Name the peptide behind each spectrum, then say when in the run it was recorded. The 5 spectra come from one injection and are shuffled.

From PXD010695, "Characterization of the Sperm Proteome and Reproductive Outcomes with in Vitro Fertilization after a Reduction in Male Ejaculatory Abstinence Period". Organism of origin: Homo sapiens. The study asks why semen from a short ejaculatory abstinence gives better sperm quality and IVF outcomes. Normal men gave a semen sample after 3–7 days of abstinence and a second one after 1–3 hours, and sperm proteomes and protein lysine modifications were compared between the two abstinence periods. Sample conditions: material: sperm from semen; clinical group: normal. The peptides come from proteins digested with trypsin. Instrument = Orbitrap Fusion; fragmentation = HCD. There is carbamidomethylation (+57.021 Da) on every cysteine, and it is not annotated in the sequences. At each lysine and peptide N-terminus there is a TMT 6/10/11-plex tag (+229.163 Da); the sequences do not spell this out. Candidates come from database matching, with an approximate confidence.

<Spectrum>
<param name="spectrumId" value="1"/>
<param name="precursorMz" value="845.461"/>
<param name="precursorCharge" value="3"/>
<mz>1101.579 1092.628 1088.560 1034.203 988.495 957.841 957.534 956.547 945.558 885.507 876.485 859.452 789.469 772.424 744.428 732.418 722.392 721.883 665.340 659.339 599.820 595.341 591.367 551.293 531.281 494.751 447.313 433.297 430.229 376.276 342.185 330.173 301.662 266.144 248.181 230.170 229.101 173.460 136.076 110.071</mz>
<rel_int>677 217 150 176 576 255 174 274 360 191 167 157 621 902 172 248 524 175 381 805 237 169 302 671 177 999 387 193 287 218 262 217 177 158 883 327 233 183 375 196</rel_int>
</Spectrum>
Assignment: TYLDHEIPMLFVGPTGTGK
Reliability: almost certain, 99%
Matched peaks: y(1) at 376.276 | y(2) at 433.297 | y(4) at 591.367 | y(6) at 789.469 | y(8) at 945.558 | y(9) at 1092.628 | b(4) at 722.392 | b(5) at 859.452 | b(5)++ at 430.229 | b(6) at 988.495 | b(6)++ at 494.751 | b(7) at 1101.579 | b(7)++ at 551.293 | b(8)++ at 599.820 | b(9)++ at 665.340 | b(10)++ at 721.883 | PM internal at 229.101 | IPM internal at 342.185 | immonium H at 110.071 | immonium Y at 136.076 | cleaved tag at 230.170
Eluted at 32.7 min

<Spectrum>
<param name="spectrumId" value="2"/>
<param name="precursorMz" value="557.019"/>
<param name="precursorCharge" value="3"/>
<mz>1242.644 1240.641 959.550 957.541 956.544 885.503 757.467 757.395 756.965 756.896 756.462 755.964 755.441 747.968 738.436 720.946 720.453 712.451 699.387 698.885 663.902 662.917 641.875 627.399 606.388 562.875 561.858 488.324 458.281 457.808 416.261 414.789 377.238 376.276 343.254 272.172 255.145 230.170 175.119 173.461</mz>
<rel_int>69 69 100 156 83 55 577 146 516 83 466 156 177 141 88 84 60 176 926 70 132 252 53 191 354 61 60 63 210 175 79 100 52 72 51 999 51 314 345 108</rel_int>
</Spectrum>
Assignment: LDVKPLEAVAR
Reliability: almost certain, 99%
Matched peaks: y(1) at 175.119 | y(4) at 416.261 | y(7) at 755.441 | y(9)++ at 606.388 | y(10)++ at 663.902 | b(1) at 343.254 | b(2) at 458.281 | b(4)++ at 457.808 | b(6)++ at 562.875 | b(7)++ at 627.399 | b(8)++ at 662.917 | b(9)++ at 712.451 | b(10)++ at 747.968 | cleaved tag at 230.170
Eluted at 24.5 min

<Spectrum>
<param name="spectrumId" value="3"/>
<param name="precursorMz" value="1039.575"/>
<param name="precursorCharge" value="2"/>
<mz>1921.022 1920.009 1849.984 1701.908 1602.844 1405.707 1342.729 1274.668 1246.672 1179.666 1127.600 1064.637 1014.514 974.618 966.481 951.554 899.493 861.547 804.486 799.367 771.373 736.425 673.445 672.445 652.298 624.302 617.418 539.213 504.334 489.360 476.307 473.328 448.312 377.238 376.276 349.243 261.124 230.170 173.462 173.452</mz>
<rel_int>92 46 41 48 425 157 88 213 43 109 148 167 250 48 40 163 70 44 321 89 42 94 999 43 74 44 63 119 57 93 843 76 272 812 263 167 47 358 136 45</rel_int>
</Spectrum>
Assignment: FVPYYDLFMPSLK
Reliability: almost certain, 98%
Matched peaks: y(1) at 376.276 | y(2) at 489.360 | y(4) at 673.445 | y(5) at 804.486 | y(6) at 951.554 | y(7) at 1064.637 | y(8) at 1179.666 | y(9) at 1342.729 | y(11) at 1602.844 | y(12) at 1701.908 | b(1) at 377.238 | b(2) at 476.307 | b(4) at 736.425 | b(5) at 899.493 | b(6) at 1014.514 | b(7) at 1127.600 | b(8) at 1274.668 | b(9) at 1405.707 | a(1) at 349.243 | a(2) at 448.312 | a(8) at 1246.672 | PY internal at 261.124 | PYYD internal at 539.213 | PYYDL internal at 652.298 | PYYDLF internal at 799.367 | cleaved tag at 230.170
Eluted at 36.8 min

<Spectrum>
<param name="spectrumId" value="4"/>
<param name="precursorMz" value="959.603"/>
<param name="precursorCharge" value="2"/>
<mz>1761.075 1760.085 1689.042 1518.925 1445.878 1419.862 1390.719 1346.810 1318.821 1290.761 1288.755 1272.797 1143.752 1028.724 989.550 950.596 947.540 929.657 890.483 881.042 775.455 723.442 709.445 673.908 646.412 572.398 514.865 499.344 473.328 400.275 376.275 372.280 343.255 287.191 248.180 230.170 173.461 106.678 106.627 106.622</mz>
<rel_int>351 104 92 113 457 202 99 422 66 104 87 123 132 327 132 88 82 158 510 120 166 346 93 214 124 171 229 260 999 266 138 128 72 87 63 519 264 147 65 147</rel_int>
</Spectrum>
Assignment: GIVFEDVKVPK
Reliability: almost certain, 99%
Matched peaks: y(1) at 376.275 | y(2) at 473.328 | y(3) at 572.398 | y(4) at 929.657 | y(5) at 1028.724 | y(5)++ at 514.865 | y(6) at 1143.752 | y(7) at 1272.797 | y(8) at 1419.862 | y(9) at 1518.925 | b(1) at 287.191 | b(2) at 400.275 | b(3) at 499.344 | b(4) at 646.412 | b(5) at 775.455 | b(6) at 890.483 | b(7) at 989.550 | b(8) at 1346.810 | b(8)++ at 673.908 | b(9) at 1445.878 | b(9)++ at 723.442 | a(2) at 372.280 | a(8) at 1318.821 | parent-H2O++ at 950.596 | cleaved tag at 230.170
Eluted at 26.6 min

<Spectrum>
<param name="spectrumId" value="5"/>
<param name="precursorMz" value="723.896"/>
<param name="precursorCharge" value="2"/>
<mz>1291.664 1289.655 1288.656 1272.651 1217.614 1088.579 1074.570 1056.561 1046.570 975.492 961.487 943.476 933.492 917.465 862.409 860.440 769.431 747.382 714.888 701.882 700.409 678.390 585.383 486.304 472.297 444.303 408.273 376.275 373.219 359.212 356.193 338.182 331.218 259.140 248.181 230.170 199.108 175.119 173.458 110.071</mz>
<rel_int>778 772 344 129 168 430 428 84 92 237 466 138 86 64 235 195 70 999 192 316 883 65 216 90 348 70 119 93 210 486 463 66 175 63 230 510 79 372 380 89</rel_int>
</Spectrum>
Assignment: ELIDCTLPTR
Reliability: almost certain, 99%
Matched peaks: y(1) at 175.119 | y(3) at 373.219 | y(4) at 486.304 | y(6) at 747.382 | y(7) at 862.409 | y(8) at 975.492 | y(9) at 1088.579 | b(1) at 359.212 | b(2) at 472.297 | b(3) at 585.383 | b(4) at 700.409 | b(5) at 860.440 | b(6) at 961.487 | b(7) at 1074.570 | y(2)-NH3 at 259.140 | y(3)-NH3 at 356.193 | b(6)-H2O at 943.476 | b(7)-H2O at 1056.561 | a(1) at 331.218 | a(2) at 444.303 | a(6) at 933.492 | a(7) at 1046.570 | parent-H2O++ at 714.888 | PT internal at 199.108 | cleaved tag at 230.170
Eluted at 23.4 min